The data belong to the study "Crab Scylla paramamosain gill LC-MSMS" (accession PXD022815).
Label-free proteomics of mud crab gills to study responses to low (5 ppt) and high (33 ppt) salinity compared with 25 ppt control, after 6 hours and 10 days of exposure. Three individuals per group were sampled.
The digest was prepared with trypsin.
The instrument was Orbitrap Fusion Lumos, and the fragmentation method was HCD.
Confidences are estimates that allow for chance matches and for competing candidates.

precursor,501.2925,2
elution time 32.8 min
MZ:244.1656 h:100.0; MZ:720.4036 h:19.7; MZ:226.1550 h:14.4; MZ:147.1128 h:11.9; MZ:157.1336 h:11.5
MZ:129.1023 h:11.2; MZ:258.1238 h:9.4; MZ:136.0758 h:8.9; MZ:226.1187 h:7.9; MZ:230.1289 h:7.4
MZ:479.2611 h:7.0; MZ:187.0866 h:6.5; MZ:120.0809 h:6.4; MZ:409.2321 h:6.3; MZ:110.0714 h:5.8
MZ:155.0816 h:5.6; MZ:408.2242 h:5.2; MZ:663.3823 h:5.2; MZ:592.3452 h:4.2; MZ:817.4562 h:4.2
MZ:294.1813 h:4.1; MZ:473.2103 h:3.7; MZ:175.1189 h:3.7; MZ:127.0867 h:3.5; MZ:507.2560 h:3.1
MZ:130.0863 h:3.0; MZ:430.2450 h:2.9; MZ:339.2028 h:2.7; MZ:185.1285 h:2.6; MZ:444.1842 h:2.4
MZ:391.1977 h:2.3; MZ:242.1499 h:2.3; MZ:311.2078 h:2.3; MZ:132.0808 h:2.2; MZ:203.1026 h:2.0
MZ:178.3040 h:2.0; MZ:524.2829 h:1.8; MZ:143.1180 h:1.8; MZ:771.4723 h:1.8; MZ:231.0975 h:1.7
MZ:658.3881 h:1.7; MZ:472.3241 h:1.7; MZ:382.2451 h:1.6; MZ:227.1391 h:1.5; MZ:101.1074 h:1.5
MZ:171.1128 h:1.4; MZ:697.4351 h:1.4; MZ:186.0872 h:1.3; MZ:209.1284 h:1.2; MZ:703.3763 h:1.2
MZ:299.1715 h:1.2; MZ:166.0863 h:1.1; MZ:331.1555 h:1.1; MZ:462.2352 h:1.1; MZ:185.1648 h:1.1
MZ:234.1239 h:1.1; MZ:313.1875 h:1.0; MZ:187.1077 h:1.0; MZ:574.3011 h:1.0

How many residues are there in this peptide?
It contains 10 residues.

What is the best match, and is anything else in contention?
AIPGALANFK
Probability: 99%

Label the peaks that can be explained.
| m/z | ion |
|---|---|
| 147.11 | y1 |
| 294.18 | y2 |
| 408.22 | y3 |
| 479.26 | y4 |
| 592.35 | y5 |
| 663.38 | y6 |
| 720.40 | y7 |
| 817.46 | y8 |
| 409.23 | y8(2+) |
| 185.13 | b2 |
| 339.20 | b4 |
| 129.10 | y1-18 |
| 130.09 | y1-17 |
| 391.20 | y3-17 |
| 462.24 | y4-17 |
| 703.38 | y7-17 |
| 157.13 | a2 |
| 311.21 | a4 |
| 226.12 | int(PGA) |
| 242.15 | int(GAL) |
| 299.17 | int(LAN) |
| 313.19 | int(GALA) |
| 524.28 | int(PGALAN) |
| 101.11 | K immonium |
| 120.08 | F immonium |

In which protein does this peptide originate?
Uncharacterized protein (O3P69_015884, A0AAW0T7W8), residues 147 to 156.

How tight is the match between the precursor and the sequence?
Calculation gives m/z 501.2926, hence an error of -0.1 ppm.